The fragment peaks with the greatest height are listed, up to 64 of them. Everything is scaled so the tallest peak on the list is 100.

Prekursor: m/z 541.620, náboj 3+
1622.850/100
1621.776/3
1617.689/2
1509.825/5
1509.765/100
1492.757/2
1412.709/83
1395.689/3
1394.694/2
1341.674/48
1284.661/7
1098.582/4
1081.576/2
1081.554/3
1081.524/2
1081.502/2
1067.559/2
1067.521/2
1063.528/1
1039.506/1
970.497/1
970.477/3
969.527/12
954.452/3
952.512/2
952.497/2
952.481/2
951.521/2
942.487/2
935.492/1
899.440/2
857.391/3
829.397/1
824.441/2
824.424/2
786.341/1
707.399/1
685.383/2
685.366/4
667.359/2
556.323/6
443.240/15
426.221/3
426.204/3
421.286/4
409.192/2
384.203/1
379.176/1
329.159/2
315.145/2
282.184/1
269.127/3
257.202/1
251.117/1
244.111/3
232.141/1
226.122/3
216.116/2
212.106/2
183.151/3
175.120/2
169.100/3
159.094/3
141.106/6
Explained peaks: 175.120 y1 +R, 232.141 y2 +G, 443.240 y4 +PN, 556.323 y5 +L, 685.366 y6 +E, 969.527 y8 +QR, 1098.582 y9 +E, 1284.661 y10 +W, 1341.674 y11 +G, 1412.709 y12 +A, 1509.765 y13 +P, 282.184 b3 +LPA, 329.159 y3-NH3, 667.359 y6-H2O, 824.441 y7-NH3, 951.521 y8-H2O, 952.497 y8-NH3, 1081.554 y9-NH3, 1394.694 y12-H2O, 1395.689 y12-NH3, 183.151 a2, 1622.850 p, 141.106 int PA-CO, 169.100 int PA, 212.106 int PN, 216.116 int GW-CO, 226.122 int PAG, 244.111 int GW, 269.127 int PNG, 315.145 int AGW, 159.094 imm W
Interpretation: LPAGWEQRELPNGR [confident]
Modifications: none | Calculated mass: 1621.8325 Da | Share of listed intensity explained: 86% | Bonds covered: 11 of 13 | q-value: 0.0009 | Protein's organism: Homo sapiens | Measured neutral mass: 1621.838 Da

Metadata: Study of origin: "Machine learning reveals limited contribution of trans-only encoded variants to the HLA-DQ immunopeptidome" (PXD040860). Sampled organism(s): Homo sapiens. The sample: run type: fraction series; strain: IHW09100; material: HLA-homozygous B lymphoblastoid cells; medium: RPMI with 15% fetal bovine serum and sodium pyruvate; extract: HLA-DQ-bound peptides (SPVL3 antibody affinity eluate); fraction: RP-HPLC fraction 19. Digestion: none; peptides measured without protease treatment. The peptides were measured on TripleTOF 5600.